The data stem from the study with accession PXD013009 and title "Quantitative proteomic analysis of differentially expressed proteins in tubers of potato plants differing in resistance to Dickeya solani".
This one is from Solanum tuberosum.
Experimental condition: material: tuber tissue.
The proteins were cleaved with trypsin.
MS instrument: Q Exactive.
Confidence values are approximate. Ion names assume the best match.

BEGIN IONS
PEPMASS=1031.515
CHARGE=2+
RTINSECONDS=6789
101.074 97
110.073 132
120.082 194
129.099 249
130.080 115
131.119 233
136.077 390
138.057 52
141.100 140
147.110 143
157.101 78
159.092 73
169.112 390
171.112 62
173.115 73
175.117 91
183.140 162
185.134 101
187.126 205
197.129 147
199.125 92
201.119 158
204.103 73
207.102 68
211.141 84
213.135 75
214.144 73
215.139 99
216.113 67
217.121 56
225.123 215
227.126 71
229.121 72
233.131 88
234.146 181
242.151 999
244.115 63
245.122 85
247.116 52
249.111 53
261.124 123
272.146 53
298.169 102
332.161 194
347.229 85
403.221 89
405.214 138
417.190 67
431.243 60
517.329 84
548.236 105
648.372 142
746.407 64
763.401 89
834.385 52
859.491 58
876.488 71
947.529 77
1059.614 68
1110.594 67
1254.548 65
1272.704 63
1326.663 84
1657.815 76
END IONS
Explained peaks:
242.151 → b(2)+
136.077 → imm. Y
225.123 → b(2)-NH3+
332.161 → int(YPA)
234.146 → y(2)+
147.110 → y(1)+
648.372 → y(6)+
405.214 → b(3)+
548.236 → int(PAYTD)
763.401 → y(7)+
347.229 → y(3)+
517.329 → y(5)+
1326.663 → y(12)+
947.529 → y(9)+
1657.815 → y(15)+
876.488 → y(8)+
1110.594 → y(10)+
217.121 → y(2)-NH3+
Proposed sequence: IQYPAYTDYALDMGLISK
Match confidence: 99%
Runners-up: nothing close
Modified residues: none
Calculated mass: 2061.0129 Da
Bond coverage: 12 of 17
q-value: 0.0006
Precursor neutral mass: 2061.015 Da
Residues the ladder does not order: I1-Q2, P4-Y6, T7-D8, G14-L15